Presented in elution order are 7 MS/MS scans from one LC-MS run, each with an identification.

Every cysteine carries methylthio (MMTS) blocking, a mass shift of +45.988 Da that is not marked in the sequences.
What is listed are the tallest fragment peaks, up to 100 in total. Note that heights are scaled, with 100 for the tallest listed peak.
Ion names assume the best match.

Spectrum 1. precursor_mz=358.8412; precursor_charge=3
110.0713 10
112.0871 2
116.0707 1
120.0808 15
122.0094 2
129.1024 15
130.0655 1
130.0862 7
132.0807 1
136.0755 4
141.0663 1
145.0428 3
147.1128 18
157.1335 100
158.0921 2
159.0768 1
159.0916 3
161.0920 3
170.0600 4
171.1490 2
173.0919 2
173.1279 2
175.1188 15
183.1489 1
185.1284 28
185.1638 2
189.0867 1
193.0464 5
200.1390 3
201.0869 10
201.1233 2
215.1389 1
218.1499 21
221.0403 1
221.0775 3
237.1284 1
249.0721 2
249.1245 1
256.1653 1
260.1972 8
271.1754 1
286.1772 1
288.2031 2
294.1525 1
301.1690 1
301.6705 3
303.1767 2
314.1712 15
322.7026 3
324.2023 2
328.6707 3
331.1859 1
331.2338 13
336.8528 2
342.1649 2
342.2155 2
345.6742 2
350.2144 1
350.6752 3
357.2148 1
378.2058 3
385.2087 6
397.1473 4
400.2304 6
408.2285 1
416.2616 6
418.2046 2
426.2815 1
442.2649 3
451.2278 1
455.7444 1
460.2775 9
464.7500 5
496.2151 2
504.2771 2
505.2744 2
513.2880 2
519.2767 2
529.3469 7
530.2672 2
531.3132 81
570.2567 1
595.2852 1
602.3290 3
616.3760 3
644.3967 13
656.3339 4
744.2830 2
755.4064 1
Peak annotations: 147.11 -> y1, 129.10 -> y1-H2O, 110.07 -> Imm-H, 260.20 -> y2, 130.09 -> y1-NH3, 193.05 -> a2, 656.33 -> y6, 328.67 -> y6++, 378.21 -> y7++, 519.28 -> y5, 755.41 -> y7, 357.21 -> y3-H2O, 221.04 -> b2
Putative peptide: ACVVHGSDLK, probable, 90%
Error: +1.8 ppm

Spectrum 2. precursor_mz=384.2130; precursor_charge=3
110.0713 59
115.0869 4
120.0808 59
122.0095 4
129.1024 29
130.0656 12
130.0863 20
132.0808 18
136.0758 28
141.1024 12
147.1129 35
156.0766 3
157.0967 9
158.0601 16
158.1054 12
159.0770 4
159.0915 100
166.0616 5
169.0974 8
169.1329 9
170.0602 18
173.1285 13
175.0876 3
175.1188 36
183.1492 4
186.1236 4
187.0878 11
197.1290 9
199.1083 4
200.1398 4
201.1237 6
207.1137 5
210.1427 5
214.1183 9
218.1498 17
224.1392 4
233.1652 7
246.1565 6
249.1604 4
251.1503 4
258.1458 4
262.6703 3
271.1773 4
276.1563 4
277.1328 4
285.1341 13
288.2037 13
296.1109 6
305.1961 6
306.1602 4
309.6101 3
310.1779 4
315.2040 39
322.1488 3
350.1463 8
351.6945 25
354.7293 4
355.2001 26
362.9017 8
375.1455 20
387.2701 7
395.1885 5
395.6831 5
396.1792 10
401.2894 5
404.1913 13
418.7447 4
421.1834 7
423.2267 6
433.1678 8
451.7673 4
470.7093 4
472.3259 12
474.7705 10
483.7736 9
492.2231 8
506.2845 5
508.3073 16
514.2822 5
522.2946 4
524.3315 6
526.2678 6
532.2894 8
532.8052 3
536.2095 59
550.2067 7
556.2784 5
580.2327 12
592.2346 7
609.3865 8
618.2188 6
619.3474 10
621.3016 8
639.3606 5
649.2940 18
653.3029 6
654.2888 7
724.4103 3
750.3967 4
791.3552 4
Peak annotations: 110.07 -> Imm-H, 175.12 -> y1, 355.20 -> y9+++, 288.20 -> y2, 472.33 -> y4, 474.77 -> y8-H2O++, 157.10 -> a2, 483.77 -> y8++, 609.39 -> y5, 305.20 -> y5++, 401.29 -> y3, 271.18 -> y2-NH3, 354.73 -> y6++
Putative peptide: SPEEVHALLR, confident, 99%
Error: +2.6 ppm

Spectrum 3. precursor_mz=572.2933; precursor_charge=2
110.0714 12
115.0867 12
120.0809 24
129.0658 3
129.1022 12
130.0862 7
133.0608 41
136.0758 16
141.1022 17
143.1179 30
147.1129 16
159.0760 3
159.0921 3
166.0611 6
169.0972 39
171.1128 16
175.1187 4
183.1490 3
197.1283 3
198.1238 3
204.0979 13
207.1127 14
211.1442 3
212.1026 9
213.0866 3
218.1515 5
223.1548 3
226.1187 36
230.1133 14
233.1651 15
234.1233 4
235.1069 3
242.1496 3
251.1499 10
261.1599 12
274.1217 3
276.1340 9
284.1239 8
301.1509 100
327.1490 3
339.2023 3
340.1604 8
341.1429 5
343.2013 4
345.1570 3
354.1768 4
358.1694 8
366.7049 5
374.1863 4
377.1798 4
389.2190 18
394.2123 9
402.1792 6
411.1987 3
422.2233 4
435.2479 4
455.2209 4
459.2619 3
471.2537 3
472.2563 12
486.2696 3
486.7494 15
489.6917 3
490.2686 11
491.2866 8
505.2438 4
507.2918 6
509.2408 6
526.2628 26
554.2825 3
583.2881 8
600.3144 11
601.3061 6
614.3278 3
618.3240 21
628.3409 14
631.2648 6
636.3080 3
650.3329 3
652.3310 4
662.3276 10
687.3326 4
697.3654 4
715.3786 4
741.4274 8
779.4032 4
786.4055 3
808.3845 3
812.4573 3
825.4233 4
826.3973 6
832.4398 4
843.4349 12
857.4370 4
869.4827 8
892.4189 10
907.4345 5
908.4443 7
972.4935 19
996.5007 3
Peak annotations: 301.15 -> b3, 226.12 -> int(GPA), 526.26 -> b6, 618.32 -> y6, 136.08 -> Imm-Y, 147.11 -> y1, 129.10 -> y1-H2O, 843.43 -> y9, 662.33 -> b8-H2O, 358.17 -> b4, 340.16 -> b4-H2O, 284.12 -> b3-NH3, 583.29 -> b7, 130.09 -> y1-NH3, 509.24 -> b6-NH3, 341.14 -> b4-NH3, 422.22 -> y9++, 455.22 -> b5, 786.41 -> y8, 486.27 -> y10++
Putative peptide: GDKGPAGPYGPK, confident, 99%
Error: +0.0 ppm

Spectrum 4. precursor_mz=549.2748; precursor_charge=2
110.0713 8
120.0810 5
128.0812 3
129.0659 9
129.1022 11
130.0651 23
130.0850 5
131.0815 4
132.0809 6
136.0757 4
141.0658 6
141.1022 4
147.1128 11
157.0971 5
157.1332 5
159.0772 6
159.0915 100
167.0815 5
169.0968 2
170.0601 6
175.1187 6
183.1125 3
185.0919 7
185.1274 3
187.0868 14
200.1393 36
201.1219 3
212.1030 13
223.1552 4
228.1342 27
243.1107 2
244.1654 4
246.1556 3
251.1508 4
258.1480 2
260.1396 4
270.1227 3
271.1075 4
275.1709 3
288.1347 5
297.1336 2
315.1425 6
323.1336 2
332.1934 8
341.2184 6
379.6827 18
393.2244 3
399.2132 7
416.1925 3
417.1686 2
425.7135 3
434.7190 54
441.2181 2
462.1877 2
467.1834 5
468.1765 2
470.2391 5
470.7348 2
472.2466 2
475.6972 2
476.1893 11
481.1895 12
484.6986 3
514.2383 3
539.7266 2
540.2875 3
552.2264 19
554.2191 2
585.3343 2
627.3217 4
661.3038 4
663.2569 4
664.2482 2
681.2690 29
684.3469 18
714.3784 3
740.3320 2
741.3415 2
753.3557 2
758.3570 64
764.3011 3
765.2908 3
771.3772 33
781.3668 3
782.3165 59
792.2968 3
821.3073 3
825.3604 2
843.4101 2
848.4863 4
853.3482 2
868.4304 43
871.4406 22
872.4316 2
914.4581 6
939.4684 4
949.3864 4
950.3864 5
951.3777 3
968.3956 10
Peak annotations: 434.72 -> y8++, 868.43 -> y8, 771.38 -> y7, 684.35 -> y6, 212.10 -> b3-H2O, 175.12 -> y1, 141.07 -> b2-H2O, 159.08 -> b2, 470.24 -> y9++, 120.08 -> Imm-F, 131.08 -> a2, 939.47 -> y9, 627.32 -> y5, 246.16 -> y2, 425.71 -> y8-H2O++, 393.22 -> y3, 540.29 -> y4
Putative peptide: ASAPSGSFFAR, confident, 99%
Error: +4.5 ppm

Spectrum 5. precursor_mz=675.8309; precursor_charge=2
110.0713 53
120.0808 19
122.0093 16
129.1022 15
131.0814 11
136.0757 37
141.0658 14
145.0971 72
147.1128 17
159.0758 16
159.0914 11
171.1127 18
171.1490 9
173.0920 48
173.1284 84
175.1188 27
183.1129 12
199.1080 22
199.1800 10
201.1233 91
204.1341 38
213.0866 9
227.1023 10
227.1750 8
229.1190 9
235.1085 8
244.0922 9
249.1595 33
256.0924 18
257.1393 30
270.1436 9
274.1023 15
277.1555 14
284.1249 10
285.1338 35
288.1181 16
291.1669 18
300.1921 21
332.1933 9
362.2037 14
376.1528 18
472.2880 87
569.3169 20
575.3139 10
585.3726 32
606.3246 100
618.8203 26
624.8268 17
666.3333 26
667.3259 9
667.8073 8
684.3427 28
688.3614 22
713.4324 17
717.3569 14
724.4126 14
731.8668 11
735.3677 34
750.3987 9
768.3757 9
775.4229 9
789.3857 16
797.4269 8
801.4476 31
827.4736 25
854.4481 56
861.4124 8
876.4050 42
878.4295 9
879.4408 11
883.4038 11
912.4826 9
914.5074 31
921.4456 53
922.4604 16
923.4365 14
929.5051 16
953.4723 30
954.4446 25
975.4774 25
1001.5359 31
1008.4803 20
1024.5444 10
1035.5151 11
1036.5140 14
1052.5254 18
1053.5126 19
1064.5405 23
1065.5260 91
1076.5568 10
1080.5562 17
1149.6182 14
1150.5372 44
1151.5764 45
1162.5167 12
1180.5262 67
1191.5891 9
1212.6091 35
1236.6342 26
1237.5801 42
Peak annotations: 201.12 -> b2, 472.29 -> y4, 173.13 -> a2, 1150.54 -> y10, 1237.58 -> y11, 585.37 -> y5, 914.51 -> y8, 1001.54 -> y9, 175.12 -> y1, 827.47 -> y7, 713.43 -> y6, 183.11 -> b2-H2O
Putative peptide: ISCSSNQLPTVR, confident, 99%
Error: +3.0 ppm
Likely also present: TADGSWEPFASGK (2+), giving 147.11 -> y1, 173.09 -> b2, 204.13 -> y2, 288.12 -> b3, 291.17 -> y3, 362.20 -> y4, 606.32 -> y6, 735.37 -> y7, 921.45 -> y8, 1008.48 -> y9, 1180.53 -> y11

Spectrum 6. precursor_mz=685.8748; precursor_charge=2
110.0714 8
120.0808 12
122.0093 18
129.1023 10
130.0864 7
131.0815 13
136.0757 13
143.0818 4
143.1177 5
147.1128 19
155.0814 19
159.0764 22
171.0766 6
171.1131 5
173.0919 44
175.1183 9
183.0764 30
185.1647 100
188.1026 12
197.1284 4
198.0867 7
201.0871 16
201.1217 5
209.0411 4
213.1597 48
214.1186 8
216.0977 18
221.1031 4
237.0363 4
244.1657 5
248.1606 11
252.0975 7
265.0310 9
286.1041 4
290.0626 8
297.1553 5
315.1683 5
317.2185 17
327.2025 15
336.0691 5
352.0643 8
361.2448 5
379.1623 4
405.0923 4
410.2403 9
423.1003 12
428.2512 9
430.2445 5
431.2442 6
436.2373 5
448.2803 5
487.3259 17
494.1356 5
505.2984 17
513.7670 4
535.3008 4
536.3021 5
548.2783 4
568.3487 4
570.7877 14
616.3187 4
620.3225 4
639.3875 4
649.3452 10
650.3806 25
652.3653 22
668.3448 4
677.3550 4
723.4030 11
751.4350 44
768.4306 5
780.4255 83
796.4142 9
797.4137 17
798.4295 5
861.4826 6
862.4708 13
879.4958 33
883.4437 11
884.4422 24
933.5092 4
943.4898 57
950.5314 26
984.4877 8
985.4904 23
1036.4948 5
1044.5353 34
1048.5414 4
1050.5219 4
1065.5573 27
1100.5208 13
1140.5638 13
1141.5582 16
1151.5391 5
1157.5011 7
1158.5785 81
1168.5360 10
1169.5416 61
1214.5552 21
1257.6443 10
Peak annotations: 185.16 -> a2, 780.43 -> y8, 1158.58 -> y11, 943.49 -> y9, 213.16 -> b2, 1044.54 -> y10, 652.37 -> y6, 147.11 -> y1, 216.10 -> int(NT), 505.30 -> y5, 1141.56 -> y11-NH3, 327.20 -> b3, 570.79 -> y11-H2O++, 1140.56 -> y11-H2O, 136.08 -> Imm-Y, 188.10 -> int(NT-CO), 120.08 -> Imm-F, 723.40 -> y7, 248.16 -> y2, 129.10 -> y1-H2O, 1257.64 -> y12, 428.25 -> b4, 410.24 -> b4-H2O, 214.12 -> int(VN), 198.09 -> int(NT-H2O), 130.09 -> y1-NH3, 315.17 -> int(VNT), 448.28 -> y4, 201.12 -> int(SI), 297.16 -> int(VNT-H2O), 361.24 -> y3, 620.32 -> y12-H2O++, 677.36 -> precursor-NH3++, 513.77 -> y10-H2O++, 379.16 -> int(NTY)
Putative peptide: IVNTYGAFGSITK, confident, 99%
Error: +7.9 ppm

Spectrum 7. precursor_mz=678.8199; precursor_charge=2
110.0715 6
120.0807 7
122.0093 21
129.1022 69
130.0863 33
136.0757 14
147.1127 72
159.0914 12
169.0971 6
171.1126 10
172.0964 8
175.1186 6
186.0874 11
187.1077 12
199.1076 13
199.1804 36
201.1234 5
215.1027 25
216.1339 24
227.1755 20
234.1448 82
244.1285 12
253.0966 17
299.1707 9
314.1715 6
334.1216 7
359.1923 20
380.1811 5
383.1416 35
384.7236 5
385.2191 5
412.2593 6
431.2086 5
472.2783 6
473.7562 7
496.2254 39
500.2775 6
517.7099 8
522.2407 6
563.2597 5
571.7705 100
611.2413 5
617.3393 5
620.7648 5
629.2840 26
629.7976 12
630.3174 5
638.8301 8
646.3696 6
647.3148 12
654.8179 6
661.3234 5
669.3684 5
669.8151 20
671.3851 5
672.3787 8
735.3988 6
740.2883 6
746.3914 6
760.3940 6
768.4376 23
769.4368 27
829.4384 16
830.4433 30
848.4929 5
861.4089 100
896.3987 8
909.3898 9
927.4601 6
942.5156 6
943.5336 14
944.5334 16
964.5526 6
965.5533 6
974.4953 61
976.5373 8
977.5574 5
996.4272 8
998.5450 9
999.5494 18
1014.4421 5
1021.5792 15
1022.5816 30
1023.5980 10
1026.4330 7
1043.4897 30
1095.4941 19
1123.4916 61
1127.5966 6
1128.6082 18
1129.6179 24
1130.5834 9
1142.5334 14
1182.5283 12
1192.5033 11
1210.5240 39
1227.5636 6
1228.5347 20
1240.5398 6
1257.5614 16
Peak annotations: 861.41 -> b7, 571.77 -> y9++, 234.14 -> y2, 147.11 -> y1, 129.10 -> y1-H2O, 1123.49 -> b9, 974.50 -> b8, 1210.52 -> b10, 496.23 -> y4, 383.14 -> y3, 130.09 -> y1-NH3, 629.28 -> y10++, 215.10 -> b2, 216.13 -> y2-H2O, 669.82 -> precursor-H2O++, 1095.49 -> a9, 1257.56 -> y10, 1142.53 -> y9, 187.11 -> a2, 1182.53 -> a10, 1192.50 -> b10-H2O, 896.40 -> y7, 120.08 -> Imm-F, 1026.43 -> y8-NH3, 522.24 -> y8++, 314.17 -> b3, 1240.54 -> y10-NH3, 740.29 -> y6, 431.21 -> b7++, 617.34 -> b5, 563.26 -> y9-NH3++, 620.76 -> y10-NH3++
Putative peptide: VDVFREDLCSK, confident, 99%
Error: +2.9 ppm

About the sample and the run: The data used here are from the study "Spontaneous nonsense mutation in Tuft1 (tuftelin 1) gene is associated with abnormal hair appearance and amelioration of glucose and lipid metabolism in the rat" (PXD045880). Sample source (organism): Rattus norvegicus. The study asks how a spontaneous nonsense mutation in the Tuft1 gene, found in the BXH6 recombinant inbred rat strain, affects glucose and lipid metabolism. Liver proteomes of four wild-type and four Tuft1 mutant BXH6 rats were compared by label-free DDA proteomics. Recorded for this sample: strain: BXH6 recombinant inbred; material: liver; genotype: Tuft1 nonsense mutant. Enzyme: trypsin. Data were collected with HCD fragmentation on Orbitrap Exploris 480.